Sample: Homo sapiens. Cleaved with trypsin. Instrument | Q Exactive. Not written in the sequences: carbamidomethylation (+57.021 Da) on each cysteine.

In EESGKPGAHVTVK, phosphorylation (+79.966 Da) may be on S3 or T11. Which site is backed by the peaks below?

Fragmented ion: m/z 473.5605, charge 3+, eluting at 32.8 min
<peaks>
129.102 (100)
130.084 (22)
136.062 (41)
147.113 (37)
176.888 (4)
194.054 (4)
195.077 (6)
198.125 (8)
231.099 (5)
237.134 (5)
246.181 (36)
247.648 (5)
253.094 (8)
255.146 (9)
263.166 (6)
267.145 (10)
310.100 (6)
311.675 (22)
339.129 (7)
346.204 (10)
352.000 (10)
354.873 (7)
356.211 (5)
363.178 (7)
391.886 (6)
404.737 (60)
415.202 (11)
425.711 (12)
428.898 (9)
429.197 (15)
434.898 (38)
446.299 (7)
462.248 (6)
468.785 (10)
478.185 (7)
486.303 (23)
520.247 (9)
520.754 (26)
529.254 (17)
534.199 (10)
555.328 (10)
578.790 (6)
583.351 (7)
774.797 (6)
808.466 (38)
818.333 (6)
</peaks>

Modification site S3, peptide EES[Phospho]GKPGAHVTVK. The evidence from y8++ at 404.737, y9++ at 468.785 and y8 at 808.466 fits S3 and not T11.

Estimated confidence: 0.99
Peaks accounted for:
y1-H2O	129.10
y8++	404.74
y8	808.47
y1	147.11
y2	246.18
y1-NH3	130.08
y9++	468.79
y4	446.30
y5	583.35
b9-H2O++	478.19
PGAH internal	363.18
PGAHV internal	462.25
y7++	356.21
a2	231.10